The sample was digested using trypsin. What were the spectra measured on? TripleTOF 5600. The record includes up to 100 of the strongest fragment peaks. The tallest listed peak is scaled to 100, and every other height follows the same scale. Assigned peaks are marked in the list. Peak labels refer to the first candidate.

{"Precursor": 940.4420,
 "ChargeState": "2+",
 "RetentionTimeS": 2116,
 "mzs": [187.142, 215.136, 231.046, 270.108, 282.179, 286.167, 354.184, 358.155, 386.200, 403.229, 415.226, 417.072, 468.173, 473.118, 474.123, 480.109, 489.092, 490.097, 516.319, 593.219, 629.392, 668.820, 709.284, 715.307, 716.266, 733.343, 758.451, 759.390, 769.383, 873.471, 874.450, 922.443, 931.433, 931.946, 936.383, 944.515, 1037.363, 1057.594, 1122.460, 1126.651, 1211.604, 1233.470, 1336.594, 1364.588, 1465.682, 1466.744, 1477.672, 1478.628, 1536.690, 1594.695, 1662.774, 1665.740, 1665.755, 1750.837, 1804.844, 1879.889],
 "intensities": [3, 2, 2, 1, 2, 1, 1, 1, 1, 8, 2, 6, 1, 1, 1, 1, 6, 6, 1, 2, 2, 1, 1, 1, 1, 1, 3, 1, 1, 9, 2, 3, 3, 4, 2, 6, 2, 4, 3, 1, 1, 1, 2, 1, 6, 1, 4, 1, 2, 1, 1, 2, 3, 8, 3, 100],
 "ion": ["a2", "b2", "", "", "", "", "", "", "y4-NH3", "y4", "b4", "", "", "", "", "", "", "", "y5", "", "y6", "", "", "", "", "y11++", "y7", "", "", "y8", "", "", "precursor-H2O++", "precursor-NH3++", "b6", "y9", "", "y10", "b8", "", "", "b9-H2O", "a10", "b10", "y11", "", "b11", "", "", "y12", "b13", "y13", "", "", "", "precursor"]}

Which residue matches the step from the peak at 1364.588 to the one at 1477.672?
The match is leucine or isoleucine (L/I): gap 113.084, residue mass 113.084.

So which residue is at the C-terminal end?
Lysine, i.e. K.

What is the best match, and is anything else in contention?
- TIAEC(gsh)LADELINAAK (0.90)